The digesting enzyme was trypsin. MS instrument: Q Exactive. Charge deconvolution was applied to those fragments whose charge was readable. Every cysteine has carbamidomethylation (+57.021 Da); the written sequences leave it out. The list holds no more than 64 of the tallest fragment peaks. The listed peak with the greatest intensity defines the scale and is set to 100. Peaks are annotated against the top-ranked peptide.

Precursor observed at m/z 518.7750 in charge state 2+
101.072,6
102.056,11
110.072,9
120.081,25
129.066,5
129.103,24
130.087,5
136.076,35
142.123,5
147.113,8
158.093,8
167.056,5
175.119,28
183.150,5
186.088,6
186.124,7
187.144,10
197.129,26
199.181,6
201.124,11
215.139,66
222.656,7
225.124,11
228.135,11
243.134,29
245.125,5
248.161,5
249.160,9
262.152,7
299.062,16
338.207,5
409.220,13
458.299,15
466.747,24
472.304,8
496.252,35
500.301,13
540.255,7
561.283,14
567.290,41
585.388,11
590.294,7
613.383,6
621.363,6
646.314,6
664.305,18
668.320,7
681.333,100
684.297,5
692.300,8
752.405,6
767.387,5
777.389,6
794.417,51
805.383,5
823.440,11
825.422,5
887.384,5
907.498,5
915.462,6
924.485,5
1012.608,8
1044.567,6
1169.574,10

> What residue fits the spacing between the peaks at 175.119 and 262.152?
The distance between the peaks is 87.033, which fits the residue mass of serine (S), 87.032.

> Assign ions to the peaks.
a1 at 102.056, imm(F) at 120.081, y1-NH3 at 158.093, y1 at 175.119, int NA at 186.088, a2 at 215.139, b2-H2O at 225.124, int IN at 228.135, b2 at 243.134, y2-NH3 at 245.125, y2 at 262.152, b3-H2O at 338.207, y3 at 409.220, y4 at 496.252, y5 at 567.290, y6-NH3 at 664.305, y6 at 681.333, y7-NH3 at 777.389, y7 at 794.417, y8 at 907.498

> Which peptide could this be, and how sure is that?
  ELINASFSR - confident, 99%

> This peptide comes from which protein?
Lysine decarboxylase-like protein (Tb05.30H13.580, Q57VB7), residues 138 to 146.

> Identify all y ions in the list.
y1, y2, y3, y4, y5, y6, y7 and y8.

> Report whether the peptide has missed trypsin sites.
No missed sites.

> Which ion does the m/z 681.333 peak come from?
The ion y6 accounts for m/z 681.333: the last 6 residues (NASFSR), charge 1+.